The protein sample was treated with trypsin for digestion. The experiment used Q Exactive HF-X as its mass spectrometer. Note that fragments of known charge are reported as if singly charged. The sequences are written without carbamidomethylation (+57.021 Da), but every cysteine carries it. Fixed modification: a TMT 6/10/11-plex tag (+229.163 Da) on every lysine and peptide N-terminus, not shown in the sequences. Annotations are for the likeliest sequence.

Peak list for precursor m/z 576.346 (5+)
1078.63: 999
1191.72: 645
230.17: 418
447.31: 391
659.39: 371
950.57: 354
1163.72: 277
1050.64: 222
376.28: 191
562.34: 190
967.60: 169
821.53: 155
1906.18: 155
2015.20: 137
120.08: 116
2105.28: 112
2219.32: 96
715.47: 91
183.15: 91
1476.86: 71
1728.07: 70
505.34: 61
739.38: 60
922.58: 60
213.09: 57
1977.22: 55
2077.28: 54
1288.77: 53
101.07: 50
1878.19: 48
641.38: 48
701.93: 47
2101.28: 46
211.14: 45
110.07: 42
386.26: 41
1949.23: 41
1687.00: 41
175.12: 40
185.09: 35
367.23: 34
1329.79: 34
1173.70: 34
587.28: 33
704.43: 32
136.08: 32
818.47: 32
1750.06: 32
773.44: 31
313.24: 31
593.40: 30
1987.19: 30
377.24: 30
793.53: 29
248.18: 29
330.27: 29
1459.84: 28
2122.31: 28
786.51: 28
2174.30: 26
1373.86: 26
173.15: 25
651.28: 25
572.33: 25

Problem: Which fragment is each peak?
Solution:
376.28: y1 +K
447.31: y2 +A
562.34: y3 +D
659.39: y4 +P
773.44: y5 +N
1329.79: y8 +KAQ
1476.86: y9 +F
1687.00: y11 +PI
377.24: b1 +F
821.53: b3 +SK
950.57: b4 +E
1078.63: b5 +Q
1191.72: b6 +L
1288.77: b7 +P
1906.18: b10 +IFK
1977.22: b11 +A
2105.28: b12 +Q
2219.32: b13 +N
641.38: y4-H2O
1459.84: y9-NH3
1173.70: b6-H2O
793.53: a3
922.58: a4
1050.64: a5
1163.72: a6
1878.19: a10
1949.23: a11
2077.28: a12
183.15: int(LP-CO)
185.09: int(PD-CO)
211.14: int(LP)
213.09: int(PD)
505.34: int(FK)
704.43: int(FKAQ)
715.47: int(PIFK)
786.51: int(PIFKA)
101.07: immonium Q
120.08: immonium F
230.17: whole tag

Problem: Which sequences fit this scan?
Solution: FSKEQLPIFKAQNPDAK (prob. 99%)

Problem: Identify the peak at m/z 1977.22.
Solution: At m/z 1977.22: b11, corresponding to the first 11 residues (FSKEQLPIFKA), charge 1+.

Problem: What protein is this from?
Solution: Transcription factor A, mitochondrial (TFAM, Q00059), residues 60 to 76.

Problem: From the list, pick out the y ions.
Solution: y1, y2, y3, y4, y5, y8, y9 and y11.